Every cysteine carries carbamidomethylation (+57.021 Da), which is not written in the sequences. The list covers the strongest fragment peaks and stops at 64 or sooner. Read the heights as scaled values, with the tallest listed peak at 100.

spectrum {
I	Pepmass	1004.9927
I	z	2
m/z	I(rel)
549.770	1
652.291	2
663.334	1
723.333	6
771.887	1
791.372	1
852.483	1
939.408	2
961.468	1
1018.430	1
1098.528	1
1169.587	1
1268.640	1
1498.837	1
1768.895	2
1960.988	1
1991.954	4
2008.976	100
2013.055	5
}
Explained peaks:
y6	791.37
y8	961.47
y9	1098.53
y9^2	549.77
y10	1169.59
y11	1268.64
y16	1768.90
b6-H2O	652.29
b7-H2O	723.33
parent	2008.98
Suggested sequence: (-17.03)-QEQVTTAVAHAVEQQMQK
How sure: 90%
Modifications: cyclisation to pyroglutamate on the N-terminus
Mass error: +1.2 ppm
Matched intensity: 87%
Bonds covered: 6 of 17
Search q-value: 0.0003
Taxon: Mus musculus

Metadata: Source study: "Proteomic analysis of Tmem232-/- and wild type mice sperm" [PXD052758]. The sample under study is from Mus musculus. The sample: material: sperm from caudal epididymis; time: 8 weeks old; multiplexed genotypes: Tmem232 knockout and wild type. enzyme=trypsin. These spectra were measured on timsTOF Pro. The peak lists were processed by MaxQuant, which moves fragments of known charge to their 1+ m/z.